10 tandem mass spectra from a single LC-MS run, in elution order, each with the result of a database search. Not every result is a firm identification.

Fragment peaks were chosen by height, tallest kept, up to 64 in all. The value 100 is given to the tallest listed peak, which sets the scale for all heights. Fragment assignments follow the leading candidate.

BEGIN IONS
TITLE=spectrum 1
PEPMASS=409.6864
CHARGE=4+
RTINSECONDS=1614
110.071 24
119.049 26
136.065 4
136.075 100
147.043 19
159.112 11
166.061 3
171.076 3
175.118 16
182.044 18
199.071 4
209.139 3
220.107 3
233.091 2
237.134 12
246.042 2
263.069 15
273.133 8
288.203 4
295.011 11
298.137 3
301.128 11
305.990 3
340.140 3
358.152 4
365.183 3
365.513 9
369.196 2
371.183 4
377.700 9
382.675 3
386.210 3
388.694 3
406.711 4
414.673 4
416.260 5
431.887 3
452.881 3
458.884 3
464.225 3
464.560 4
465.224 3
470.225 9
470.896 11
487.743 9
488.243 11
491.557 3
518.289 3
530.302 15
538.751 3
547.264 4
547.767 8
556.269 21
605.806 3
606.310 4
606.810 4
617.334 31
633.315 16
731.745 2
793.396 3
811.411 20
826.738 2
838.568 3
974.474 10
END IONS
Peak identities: 175.12 = y1 +R; 288.20 = y2 +L; 416.26 = y3 +Q; 530.30 = y4 +N; 617.33 = y5 +S; 377.70 = y6++ +H; 811.41 = y7 +G; 974.47 = y8 +Y; 487.74 = y8++; 556.27 = y9++ +H; 371.18 = y9+++; 605.81 = y10++ +V; 491.56 = y12+++ +DM[Oxidation]; 793.40 = y7-H2O; 547.26 = y9-H2O++; 209.14 = internal-VH-CO; 237.13 = internal-VH; 263.07 = internal-DM[Oxidation]; 273.13 = internal-HY-CO; 301.13 = internal-HY; 358.15 = internal-HYG; 110.07 = Imm-H; 136.08 = Imm-Y; 488.24 = y8++ 13C; 606.31 = y10++ 13C; 606.81 = y10++ 13C2
Candidate: YDM[Oxidation]VHYGHSNQLR - 99%
Bond coverage: 11 of 12 | Protein's organism: Homo sapiens

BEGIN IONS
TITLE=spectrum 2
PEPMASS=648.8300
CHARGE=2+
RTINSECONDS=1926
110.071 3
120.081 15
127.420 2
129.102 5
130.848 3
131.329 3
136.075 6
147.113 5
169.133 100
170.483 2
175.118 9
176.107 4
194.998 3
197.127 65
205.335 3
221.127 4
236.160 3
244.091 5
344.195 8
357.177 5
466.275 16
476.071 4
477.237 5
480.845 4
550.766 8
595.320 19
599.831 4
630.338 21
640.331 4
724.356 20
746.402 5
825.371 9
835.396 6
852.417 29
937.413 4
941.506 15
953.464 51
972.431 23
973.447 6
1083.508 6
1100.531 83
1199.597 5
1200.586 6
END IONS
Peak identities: 147.11 = y1 +K; 466.28 = y3 +RY; 595.32 = y4 +E; 724.36 = y5 +E; 852.42 = y6 +Q; 953.46 = y7 +T; 477.24 = y7++; 1100.53 = y8 +F; 550.77 = y8++; 1199.60 = y9 +V; 197.13 = b2 +PV; 344.20 = b3 +F; 129.10 = y1-H2O; 835.40 = y6-NH3; 1083.51 = y8-NH3; 169.13 = a2; 120.08 = Imm-F; 136.08 = Imm-Y
Candidate: PVFTQEERYK - 99%
Bond coverage: 8 of 9 | Protein's organism: Homo sapiens

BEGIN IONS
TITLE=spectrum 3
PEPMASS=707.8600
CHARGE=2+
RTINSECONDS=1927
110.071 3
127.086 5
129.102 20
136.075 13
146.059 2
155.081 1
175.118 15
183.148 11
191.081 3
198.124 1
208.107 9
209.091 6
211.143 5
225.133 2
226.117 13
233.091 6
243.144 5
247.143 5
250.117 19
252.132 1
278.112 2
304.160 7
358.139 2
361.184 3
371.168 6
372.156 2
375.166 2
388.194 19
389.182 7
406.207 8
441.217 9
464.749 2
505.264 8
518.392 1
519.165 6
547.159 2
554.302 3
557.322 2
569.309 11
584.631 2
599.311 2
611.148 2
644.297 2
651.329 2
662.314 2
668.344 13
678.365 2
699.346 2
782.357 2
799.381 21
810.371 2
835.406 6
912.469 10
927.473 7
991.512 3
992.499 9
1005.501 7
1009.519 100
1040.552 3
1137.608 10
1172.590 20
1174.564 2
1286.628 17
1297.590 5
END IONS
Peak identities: 175.12 = y1 +R; 304.16 = y2 +E; 441.22 = y3 +H; 554.30 = y4 +L; 668.34 = y5 +N; 799.38 = y6 +M; 912.47 = y7 +I; 1009.52 = y8 +P; 505.26 = y8++; 1172.59 = y9 +Y; 1286.63 = y10 +N; 243.14 = b2 +KN; 406.21 = b3 +Y; 782.36 = y6-NH3; 991.51 = y8-H2O; 992.50 = y8-NH3; 225.13 = b2-H2O; 226.12 = b2-NH3; 388.19 = b3-H2O; 389.18 = b3-NH3; 599.31 = b5-NH3; 699.35 = prec-NH3++; 183.15 = internal-PI-CO; 211.14 = internal-PI; 250.12 = internal-NY-CO; 278.11 = internal-NY; 375.17 = internal-NYP; 569.31 = internal-PIMNL; 110.07 = Imm-H; 136.08 = Imm-Y
Candidate: KNYPIMNLHER - 99%
Bond coverage: 10 of 10 | Protein's organism: Homo sapiens

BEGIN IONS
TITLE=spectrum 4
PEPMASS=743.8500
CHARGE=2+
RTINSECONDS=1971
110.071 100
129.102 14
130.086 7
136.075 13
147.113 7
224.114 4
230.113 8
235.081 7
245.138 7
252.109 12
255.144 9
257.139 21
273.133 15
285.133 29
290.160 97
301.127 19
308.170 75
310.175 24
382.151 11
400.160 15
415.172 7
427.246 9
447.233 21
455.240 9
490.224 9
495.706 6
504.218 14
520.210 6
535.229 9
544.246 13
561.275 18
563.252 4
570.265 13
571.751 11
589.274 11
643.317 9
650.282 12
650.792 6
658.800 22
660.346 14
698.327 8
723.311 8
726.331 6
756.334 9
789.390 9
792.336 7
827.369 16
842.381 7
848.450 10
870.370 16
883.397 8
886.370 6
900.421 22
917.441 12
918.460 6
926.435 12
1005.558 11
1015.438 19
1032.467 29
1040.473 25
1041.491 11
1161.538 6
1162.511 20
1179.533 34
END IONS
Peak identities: 147.11 = y1 +K; 310.18 = y2 +Y; 447.23 = y3 +H; 561.28 = y4 +N; 660.35 = y5 +V; 789.39 = y6 +E; 917.44 = y7 +Q; 1032.47 = y8 +D; 1179.53 = y9 +F; 658.80 = y10++ +H; 308.17 = b3 +GLH; 455.24 = b4 +F; 570.27 = b5 +D; 698.33 = b6 +Q; 827.37 = b7 +E; 926.44 = b8 +V; 1040.47 = b9 +N; 589.27 = b10++ +H; 129.10 = y1-H2O; 130.09 = y1-NH3; 544.25 = y4-NH3; 643.32 = y5-NH3; 900.42 = y7-NH3; 1015.44 = y8-NH3; 1161.54 = y9-H2O; 1162.51 = y9-NH3; 650.28 = y10-NH3++; 290.16 = b3-H2O; 427.25 = a4; 224.11 = internal-NH-CO; 252.11 = internal-NH; 257.14 = internal-HF-CO; 273.13 = internal-HY-CO; 285.13 = internal-HF; 301.13 = internal-HY; 400.16 = internal-HFD; 415.17 = internal-NHY; 110.07 = Imm-H; 136.08 = Imm-Y
Candidate: GLHFDQEVNHYK - 99%
Bond coverage: 10 of 11 | Protein's organism: Homo sapiens

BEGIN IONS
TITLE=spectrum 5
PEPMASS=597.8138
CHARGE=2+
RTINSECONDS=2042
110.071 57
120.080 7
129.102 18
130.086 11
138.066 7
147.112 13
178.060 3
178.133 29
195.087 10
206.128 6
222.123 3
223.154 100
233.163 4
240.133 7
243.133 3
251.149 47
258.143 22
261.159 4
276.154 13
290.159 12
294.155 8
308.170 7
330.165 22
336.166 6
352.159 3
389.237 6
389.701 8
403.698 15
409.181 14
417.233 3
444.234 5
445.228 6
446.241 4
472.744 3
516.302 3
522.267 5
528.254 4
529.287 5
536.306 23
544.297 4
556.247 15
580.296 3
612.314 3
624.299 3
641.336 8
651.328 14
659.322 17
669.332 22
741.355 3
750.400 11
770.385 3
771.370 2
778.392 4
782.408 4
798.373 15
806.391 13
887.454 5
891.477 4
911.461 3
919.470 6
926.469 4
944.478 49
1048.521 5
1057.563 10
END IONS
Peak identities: 147.11 = y1 +K; 276.15 = y2 +E; 389.24 = y3 +L; 536.31 = y4 +F; 651.33 = y5 +D; 750.40 = y6 +V; 887.45 = y7 +H; 444.23 = y7++; 944.48 = y8 +G; 472.74 = y8++; 1057.56 = y9 +I; 529.29 = y9++; 251.15 = b2 +HI; 308.17 = b3 +G; 445.23 = b4 +H; 544.30 = b5 +V; 659.32 = b6 +D; 330.17 = b6++; 806.39 = b7 +F; 403.70 = b7++; 919.47 = b8 +L; 1048.52 = b9 +E; 129.10 = y1-H2O; 130.09 = y1-NH3; 258.14 = y2-H2O; 926.47 = y8-H2O; 290.16 = b3-H2O; 223.15 = a2; 417.23 = a4; 516.30 = a5; 778.39 = a7; 891.48 = a8; 195.09 = internal-GH; 233.16 = internal-FL-CO; 243.13 = internal-LE; 261.16 = internal-FL; 294.16 = internal-GHV; 352.16 = internal-HVD; 409.18 = internal-GHVD; 110.07 = Imm-H; 120.08 = Imm-F
Candidate: HIGHVDFLEK - 99%
Bond coverage: 9 of 9 | Protein's organism: Homo sapiens

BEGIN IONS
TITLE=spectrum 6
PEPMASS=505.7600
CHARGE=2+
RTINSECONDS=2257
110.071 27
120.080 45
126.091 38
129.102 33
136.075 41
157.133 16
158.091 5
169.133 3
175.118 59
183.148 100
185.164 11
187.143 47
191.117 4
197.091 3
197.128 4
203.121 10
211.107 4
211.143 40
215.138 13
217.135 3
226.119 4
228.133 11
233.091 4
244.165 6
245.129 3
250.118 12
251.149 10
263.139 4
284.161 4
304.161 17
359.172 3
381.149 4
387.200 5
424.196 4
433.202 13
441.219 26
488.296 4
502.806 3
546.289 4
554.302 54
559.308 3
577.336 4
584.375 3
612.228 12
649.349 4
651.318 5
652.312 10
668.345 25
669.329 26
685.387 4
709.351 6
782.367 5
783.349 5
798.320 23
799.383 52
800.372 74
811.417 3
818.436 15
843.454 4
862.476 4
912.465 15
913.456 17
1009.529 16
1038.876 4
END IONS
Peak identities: 175.12 = y1 +R; 304.16 = y2 +E; 441.22 = y3 +H; 554.30 = y4 +L; 669.33 = y5 +N[Deamidated]; 800.37 = y6 +M; 913.46 = y7 +I; 211.14 = b2 +PI; 158.09 = y1-NH3; 424.20 = y3-NH3; 651.32 = y5-H2O; 782.37 = y6-H2O; 783.35 = y6-NH3; 183.15 = a2; 217.14 = internal-IM-CO; 245.13 = internal-IM; 251.15 = internal-LH; 110.07 = Imm-H
Candidate: PIMN[Deamidated]LHER - 50%; else PIMNLHER selected as M+1 - 40%
Protein's organism: Homo sapiens

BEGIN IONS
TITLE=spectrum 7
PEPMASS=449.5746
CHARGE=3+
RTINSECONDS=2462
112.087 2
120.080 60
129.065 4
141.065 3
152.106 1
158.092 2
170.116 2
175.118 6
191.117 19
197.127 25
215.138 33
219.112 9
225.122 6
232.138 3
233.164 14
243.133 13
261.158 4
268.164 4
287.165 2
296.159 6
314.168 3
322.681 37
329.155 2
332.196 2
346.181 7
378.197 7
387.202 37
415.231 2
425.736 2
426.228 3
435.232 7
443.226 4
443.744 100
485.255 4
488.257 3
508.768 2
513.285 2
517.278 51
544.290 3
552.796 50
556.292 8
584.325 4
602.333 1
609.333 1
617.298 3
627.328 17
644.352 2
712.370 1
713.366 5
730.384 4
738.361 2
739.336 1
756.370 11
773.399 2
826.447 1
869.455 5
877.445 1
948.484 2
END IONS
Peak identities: 346.18 = y3 +QQA; 287.17 = y5++ +AR; 644.35 = y6 +A; 322.68 = y6++; 773.40 = y7 +E; 387.20 = y7++; 443.74 = y8++ +L; 517.28 = y9++ +F; 552.80 = y10++ +A; 609.33 = y11++ +L; 243.13 = b2 +EL; 314.17 = b3 +A; 485.26 = y4-NH3; 556.29 = y5-NH3; 627.33 = y6-NH3; 756.37 = y7-NH3; 378.20 = y7-H2O++; 869.46 = y8-NH3; 435.23 = y8-NH3++; 508.77 = y9-NH3++; 544.29 = y10-NH3++; 225.12 = b2-H2O; 296.16 = b3-H2O; 443.23 = b4-H2O; 215.14 = a2; 112.09 = Imm-R-NH3; 120.08 = Imm-F
Candidate: ELAFLEAARQQA - 90%
Bond coverage: 8 of 11 | Protein's organism: Homo sapiens

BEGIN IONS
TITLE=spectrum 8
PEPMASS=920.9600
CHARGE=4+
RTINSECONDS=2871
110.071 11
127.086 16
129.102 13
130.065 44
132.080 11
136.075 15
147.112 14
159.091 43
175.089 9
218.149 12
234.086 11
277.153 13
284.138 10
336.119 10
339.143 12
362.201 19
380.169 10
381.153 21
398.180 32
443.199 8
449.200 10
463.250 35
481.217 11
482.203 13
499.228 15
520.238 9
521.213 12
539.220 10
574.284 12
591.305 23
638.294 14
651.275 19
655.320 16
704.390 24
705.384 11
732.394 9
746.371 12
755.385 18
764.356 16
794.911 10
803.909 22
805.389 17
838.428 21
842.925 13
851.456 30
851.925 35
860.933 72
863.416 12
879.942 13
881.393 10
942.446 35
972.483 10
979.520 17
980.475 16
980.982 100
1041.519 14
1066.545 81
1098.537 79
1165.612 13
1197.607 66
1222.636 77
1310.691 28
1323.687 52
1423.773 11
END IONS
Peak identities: 147.11 = y1 +K; 218.15 = y2 +A; 805.39 = y7; 942.45 = y8 +H; 1041.52 = y9 +V; 1098.54 = y10 +G; 1197.61 = y11 +V; 1310.69 = y12 +I; 1423.77 = y13 +L; 879.94 = y16++ +GDY; 980.98 = y18++ +AM; 574.28 = b14+++; 129.10 = y1-H2O; 842.93 = y15-NH3++; 851.93 = b14-H2O++; 336.12 = internal-GDY; 449.20 = internal-GDYL; 110.07 = Imm-H; 136.08 = Imm-Y
Candidate: [Acetyl]-MVHYGHSNQLRQARAMGDYLIVGVHTDEEIAK - 90%
Bond coverage: 11 of 31 | Protein's organism: Homo sapiens

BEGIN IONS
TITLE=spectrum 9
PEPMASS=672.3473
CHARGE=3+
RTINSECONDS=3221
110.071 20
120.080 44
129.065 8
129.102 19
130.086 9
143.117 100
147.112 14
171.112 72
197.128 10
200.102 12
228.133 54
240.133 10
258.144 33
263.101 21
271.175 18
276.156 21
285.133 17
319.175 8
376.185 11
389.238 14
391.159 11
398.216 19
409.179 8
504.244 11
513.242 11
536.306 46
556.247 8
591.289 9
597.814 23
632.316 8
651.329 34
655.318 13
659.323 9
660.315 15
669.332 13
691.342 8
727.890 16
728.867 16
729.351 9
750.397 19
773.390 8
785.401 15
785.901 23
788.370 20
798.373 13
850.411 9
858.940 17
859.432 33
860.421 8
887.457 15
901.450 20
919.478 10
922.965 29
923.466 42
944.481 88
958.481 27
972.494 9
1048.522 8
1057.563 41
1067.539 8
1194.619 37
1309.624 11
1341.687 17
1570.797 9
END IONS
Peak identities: 147.11 = y1 +K; 276.16 = y2 +E; 389.24 = y3 +L; 536.31 = y4 +F; 651.33 = y5 +D; 750.40 = y6 +V; 887.46 = y7 +H; 944.48 = y8 +G; 1057.56 = y9 +I; 1194.62 = y10 +H; 597.81 = y10++; 1341.69 = y11 +F; 727.89 = y12++ +L; 785.40 = y13++ +D; 858.94 = y14++ +F; 922.97 = y16++ +GA; 171.11 = b2 +VA; 228.13 = b3 +G; 958.48 = b9; 129.10 = y1-H2O; 130.09 = y1-NH3; 258.14 = y2-H2O; 143.12 = a2; 129.07 = internal-AG; 200.10 = internal-AGA; 263.10 = internal-FD; 285.13 = internal-FH; 376.19 = internal-FDL; 391.16 = internal-GAFD; 398.22 = internal-LFH; 409.18 = internal-GHVD; 513.24 = internal-DLFH; 110.07 = Imm-H; 120.08 = Imm-F; 785.90 = y13++ 13C; 923.47 = y16++ 13C
Candidate: VAGAFDLFHIGHVDFLEK - 99%
Bond coverage: 16 of 17 | Protein's organism: Homo sapiens

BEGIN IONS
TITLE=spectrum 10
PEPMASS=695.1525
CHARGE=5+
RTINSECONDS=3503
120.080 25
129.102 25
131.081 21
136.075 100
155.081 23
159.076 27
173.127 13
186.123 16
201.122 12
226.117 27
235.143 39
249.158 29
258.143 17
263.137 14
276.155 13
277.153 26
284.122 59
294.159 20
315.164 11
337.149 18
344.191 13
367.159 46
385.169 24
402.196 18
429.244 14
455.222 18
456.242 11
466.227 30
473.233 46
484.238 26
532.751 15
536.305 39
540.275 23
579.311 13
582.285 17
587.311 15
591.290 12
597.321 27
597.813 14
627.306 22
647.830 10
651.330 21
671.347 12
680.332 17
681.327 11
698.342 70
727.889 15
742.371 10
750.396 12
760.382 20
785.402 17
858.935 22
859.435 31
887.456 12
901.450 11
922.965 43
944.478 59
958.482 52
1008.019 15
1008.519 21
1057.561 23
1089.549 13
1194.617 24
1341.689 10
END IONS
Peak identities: 276.16 = y2 +EK; 536.31 = y4 +FL; 651.33 = y5 +D; 750.40 = y6 +V; 887.46 = y7 +H; 944.48 = y8 +G; 1057.56 = y9 +I; 1194.62 = y10 +H; 597.81 = y10++; 1341.69 = y11 +F; 671.35 = y11++; 727.89 = y12++ +L; 785.40 = y13++ +D; 858.94 = y14++ +F; 922.97 = y16++ +GA; 958.48 = y17++ +A; 1008.02 = y18++ +V; 1089.55 = y19++ +Y; 159.08 = b2 +AS; 344.19 = b4 +GK; 473.23 = b5 +E; 698.34 = b7 +PQ; 591.29 = b12++; 647.83 = b13++ +I; 129.10 = y1-H2O; 258.14 = y2-H2O; 455.22 = b5-H2O; 680.33 = b7-H2O; 532.75 = b11-H2O++; 582.29 = b12-H2O++; 131.08 = a2; 155.08 = internal-PG; 173.13 = internal-TV-CO; 186.12 = internal-GK; 201.12 = internal-TV; 226.12 = internal-PQ; 235.14 = internal-YV-CO; 249.16 = internal-IY-CO; 263.14 = internal-YV; 277.15 = internal-IY; 284.12 = internal-PGE; 315.16 = internal-GKE; 385.17 = internal-PGET; 402.20 = internal-SGKE; 484.24 = internal-PGETV; 597.32 = internal-PGETVI; 120.08 = Imm-F; 136.08 = Imm-Y; 859.44 = y14++ 13C; 1008.52 = y18++ 13C
Candidate: ASGKEPQPGETVIYVAGAFDLFHIGHVDFLEK - 99%
Bond coverage: 21 of 31 | Protein's organism: Homo sapiens

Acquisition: The sample originates from Homo sapiens. Fragmentation technique: HCD.